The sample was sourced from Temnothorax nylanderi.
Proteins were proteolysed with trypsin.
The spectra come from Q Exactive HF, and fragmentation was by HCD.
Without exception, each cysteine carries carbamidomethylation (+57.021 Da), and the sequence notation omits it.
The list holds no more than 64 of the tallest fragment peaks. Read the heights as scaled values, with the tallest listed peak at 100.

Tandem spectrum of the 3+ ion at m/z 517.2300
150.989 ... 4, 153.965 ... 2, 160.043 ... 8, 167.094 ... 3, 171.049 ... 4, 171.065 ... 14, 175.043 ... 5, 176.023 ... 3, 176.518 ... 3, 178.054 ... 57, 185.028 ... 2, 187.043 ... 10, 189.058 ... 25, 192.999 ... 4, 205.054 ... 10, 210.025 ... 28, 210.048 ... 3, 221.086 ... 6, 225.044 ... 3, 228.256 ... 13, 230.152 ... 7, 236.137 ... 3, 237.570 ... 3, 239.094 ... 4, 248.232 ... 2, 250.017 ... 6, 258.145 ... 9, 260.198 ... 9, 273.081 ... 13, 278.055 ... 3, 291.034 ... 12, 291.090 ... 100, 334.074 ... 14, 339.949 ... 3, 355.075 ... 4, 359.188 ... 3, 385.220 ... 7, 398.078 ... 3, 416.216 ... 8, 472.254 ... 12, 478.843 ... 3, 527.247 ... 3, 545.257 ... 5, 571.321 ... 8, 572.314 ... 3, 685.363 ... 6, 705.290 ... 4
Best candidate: RLDSVNCCEGPDK, good
Explained intensity: 11%; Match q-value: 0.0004; Order taken from the database: R1-D3, G10-K13
Fragment annotation: y4 at 416.216, y5 at 545.257, y6 at 705.290, b3 at 385.220, b4 at 472.254, b5 at 571.321, b6 at 685.363, y5-H2O at 527.247